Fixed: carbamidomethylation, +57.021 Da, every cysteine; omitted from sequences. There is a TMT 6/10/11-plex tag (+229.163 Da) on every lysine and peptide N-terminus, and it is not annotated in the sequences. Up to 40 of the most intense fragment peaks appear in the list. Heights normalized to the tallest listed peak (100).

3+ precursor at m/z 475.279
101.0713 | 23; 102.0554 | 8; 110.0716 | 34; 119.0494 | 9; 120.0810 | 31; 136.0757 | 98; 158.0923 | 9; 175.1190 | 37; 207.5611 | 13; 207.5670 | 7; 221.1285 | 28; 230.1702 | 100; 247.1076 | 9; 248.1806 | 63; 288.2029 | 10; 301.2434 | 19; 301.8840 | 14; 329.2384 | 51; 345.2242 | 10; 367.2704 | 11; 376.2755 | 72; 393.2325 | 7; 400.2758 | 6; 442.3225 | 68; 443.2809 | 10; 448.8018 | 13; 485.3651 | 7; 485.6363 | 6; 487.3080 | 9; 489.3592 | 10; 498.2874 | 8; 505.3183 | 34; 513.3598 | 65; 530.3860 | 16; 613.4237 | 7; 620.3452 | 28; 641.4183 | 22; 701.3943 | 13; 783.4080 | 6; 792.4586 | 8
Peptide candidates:
  VLAQYDEK [secure, 99%]
Cleavages seen: 7 of 7; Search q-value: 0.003; Protein: Cardiomyopathy-associated protein 5 (Cmya5, Q70KF4); Protein positions: 3269-3276; Organism: Mus musculus; Stretches of unproven order: none
Peak annotations: [(376.2755, "y1"), (505.3183, "y2"), (620.3452, "y3"), (783.4080, "y4"), (329.2384, "b1"), (442.3225, "b2"), (513.3598, "b3"), (641.4183, "b4"), (487.3080, "y2-H2O"), (301.2434, "a1"), (485.3651, "a3"), (613.4237, "a4"), (101.0713, "immonium Q"), (102.0554, "immonium E"), (136.0757, "immonium Y"), (230.1702, "cleaved tag")]

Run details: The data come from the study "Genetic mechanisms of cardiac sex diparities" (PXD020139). Species of origin: Mus musculus. Recorded for this sample: material: heart; mixed conditions: sexes and strains or genotypes in one TMT set; fraction: 3. Digested with trypsin. The fragmentation method was HCD, and the measurements were made on Q Exactive HF.